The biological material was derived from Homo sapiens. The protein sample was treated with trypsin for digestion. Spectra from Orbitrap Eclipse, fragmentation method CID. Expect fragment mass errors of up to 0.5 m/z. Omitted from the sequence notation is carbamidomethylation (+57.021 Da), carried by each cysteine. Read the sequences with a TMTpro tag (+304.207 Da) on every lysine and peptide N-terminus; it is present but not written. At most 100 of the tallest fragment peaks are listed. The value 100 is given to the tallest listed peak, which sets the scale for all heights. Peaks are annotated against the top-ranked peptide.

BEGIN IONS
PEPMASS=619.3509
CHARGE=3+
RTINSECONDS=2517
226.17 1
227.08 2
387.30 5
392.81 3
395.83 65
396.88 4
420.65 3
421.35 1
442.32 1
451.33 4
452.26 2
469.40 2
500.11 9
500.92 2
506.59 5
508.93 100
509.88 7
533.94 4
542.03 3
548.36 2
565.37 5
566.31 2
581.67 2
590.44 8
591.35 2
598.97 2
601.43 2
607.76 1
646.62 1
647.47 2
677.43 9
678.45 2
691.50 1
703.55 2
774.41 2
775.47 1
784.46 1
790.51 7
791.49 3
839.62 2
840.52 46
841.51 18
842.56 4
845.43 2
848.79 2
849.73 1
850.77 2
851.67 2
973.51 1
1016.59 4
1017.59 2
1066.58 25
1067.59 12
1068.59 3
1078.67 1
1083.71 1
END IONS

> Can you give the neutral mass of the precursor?
1855.031 Da, obtained as 3 × (m/z − 1.00728).

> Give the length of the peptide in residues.
The peptide has 11 residues.

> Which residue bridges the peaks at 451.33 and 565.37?
The difference is 114.04, which corresponds to asparagine (N), residue mass 114.04.

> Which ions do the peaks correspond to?
y1+: 451.33
y2+: 565.37
y4+: 790.51
y4++: 395.83
y6+: 1016.59
y6++: 508.93
y7++: 590.44
b4+: 677.43
b5+: 840.52
b7+: 1066.58
b7++: 533.94
b10++: 703.55
y6-H2O++ or y6-NH3++: 500.11
y1+ 13C: 452.26
y2+ 13C: 566.31
b4+ 13C: 678.45
y4+ 13C: 791.49
b5+ 13C: 841.51
y6+ 13C: 1017.59
b7+ 13C: 1067.59

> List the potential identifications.
  TATVYPEPQNK - 99%

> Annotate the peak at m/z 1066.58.
m/z 1066.58 represents b7+, namely the first 7 residues (TATVYPE), charge 1+.

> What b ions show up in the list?
b4, b5, b7 and b10.

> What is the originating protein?
NADP-dependent malic enzyme (ME1, P48163), residues 526 to 536.

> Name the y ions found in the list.
y1, y2, y4, y6 and y7.